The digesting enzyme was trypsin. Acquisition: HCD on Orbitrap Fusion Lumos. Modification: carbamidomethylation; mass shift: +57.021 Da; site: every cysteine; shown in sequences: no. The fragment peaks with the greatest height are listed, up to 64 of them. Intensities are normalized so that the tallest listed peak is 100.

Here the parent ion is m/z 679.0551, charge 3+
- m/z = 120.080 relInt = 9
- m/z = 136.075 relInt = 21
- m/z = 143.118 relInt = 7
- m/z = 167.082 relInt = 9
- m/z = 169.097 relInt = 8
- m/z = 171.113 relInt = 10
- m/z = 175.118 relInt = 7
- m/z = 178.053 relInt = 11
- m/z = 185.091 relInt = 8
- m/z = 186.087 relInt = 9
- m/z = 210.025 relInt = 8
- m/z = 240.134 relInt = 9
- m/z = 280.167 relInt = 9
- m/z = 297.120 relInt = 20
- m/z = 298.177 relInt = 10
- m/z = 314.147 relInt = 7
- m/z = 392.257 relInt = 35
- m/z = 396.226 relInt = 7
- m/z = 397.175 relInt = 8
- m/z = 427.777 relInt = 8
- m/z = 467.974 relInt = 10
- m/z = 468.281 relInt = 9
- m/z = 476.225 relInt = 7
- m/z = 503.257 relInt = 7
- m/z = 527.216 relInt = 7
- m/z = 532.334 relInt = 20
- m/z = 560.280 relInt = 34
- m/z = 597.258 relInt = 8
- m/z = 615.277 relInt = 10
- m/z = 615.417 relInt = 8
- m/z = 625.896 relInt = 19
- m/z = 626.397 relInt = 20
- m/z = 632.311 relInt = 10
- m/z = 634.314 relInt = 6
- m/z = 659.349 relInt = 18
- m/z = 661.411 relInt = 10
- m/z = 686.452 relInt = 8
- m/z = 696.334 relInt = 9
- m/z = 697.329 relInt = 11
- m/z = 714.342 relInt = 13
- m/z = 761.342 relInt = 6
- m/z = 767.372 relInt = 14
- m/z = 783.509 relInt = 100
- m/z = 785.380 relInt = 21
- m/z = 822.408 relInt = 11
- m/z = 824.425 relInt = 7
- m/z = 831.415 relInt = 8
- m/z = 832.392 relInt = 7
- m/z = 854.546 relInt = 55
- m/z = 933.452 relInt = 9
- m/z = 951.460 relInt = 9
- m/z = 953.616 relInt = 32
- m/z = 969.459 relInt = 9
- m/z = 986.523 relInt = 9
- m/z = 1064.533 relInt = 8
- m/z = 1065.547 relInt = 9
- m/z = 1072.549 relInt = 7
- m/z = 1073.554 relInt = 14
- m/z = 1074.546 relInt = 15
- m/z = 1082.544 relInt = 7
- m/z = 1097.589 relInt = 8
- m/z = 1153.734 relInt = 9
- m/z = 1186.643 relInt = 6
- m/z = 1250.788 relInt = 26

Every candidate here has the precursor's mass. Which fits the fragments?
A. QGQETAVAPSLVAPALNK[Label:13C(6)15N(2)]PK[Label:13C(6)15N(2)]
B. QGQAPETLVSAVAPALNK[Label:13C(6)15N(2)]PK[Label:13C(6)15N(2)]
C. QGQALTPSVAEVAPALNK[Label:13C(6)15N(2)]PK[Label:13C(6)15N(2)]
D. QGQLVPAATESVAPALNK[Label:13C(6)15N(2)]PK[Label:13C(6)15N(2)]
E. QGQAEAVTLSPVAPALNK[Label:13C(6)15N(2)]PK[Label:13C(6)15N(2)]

The peptide is QGQETAVAPSLVAPALNK[Label:13C(6)15N(2)]PK[Label:13C(6)15N(2)] (A).

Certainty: secure
Assigned peaks:
143.118 → internal-AV-28
167.082 → internal-PS-18
169.097 → internal-AP
171.113 → internal-AV
185.091 → internal-PS
186.087 → b2
240.134 → internal-APA
280.167 → internal-PSL-18
297.120 → b3-17
298.177 → internal-PSL
314.147 → b3
392.257 → y7^2
396.226 → internal-PALN
427.777 → y8^2
468.281 → internal-PSLVA
527.216 → b5-17
532.334 → internal-PALNK[Label:13C(6)15N(2)]
597.258 → b6-18
615.277 → b6
615.417 → y5
625.896 → y12^2
626.397 → y12^2 M+1
661.411 → y13^2
686.452 → y6
696.334 → b7-18
714.342 → b7
767.372 → b8-18
783.509 → y7
785.380 → b8
854.546 → y8
951.460 → b10-18
953.616 → y9
969.459 → b10
1064.533 → b11-18
1082.544 → b11
1153.734 → y11
1250.788 → y12